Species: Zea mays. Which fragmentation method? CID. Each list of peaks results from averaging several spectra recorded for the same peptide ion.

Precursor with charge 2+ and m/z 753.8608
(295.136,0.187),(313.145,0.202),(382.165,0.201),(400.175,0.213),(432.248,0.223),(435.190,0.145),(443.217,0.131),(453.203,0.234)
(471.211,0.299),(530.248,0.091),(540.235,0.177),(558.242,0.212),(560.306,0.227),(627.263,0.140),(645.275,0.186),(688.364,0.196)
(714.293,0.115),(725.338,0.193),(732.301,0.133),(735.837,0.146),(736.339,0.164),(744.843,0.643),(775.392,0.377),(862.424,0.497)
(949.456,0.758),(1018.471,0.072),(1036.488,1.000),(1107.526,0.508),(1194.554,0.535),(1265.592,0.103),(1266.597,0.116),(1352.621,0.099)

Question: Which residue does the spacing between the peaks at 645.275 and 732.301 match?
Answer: For a gap of 87.026, the match is serine (S), with residue mass 87.032.

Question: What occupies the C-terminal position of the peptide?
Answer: Arginine (R).

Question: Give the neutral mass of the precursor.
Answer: 1505.707 Da, where the mass equals 2 times (m/z − 1.00728).

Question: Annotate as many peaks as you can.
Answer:
- 432.248: y4
- 560.306: y5 +Q
- 688.364: y6 +Q
- 775.392: y7 +S
- 862.424: y8 +S
- 949.456: y9 +S
- 1036.488: y10 +S
- 1107.526: y11 +A
- 1194.554: y12 +S
- 1265.592: y13 +A
- 1352.621: y14 +S
- 725.338: y15^2 +P
- 313.145: b4
- 400.175: b5 +S
- 471.211: b6 +A
- 558.242: b7 +S
- 645.275: b8 +S
- 732.301: b9 +S
- 1018.471: y10-H2O
- 295.136: b4-H2O
- 382.165: b5-H2O
- 453.203: b6-H2O
- 540.235: b7-H2O
- 627.263: b8-H2O
- 714.293: b9-H2O
- 443.217: a6
- 530.248: a7
- 744.843: precursor-H2O^2
- 1266.597: y13 M+1

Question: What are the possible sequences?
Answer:
#1 GPSASASSSSQQGSIR: very high, 99%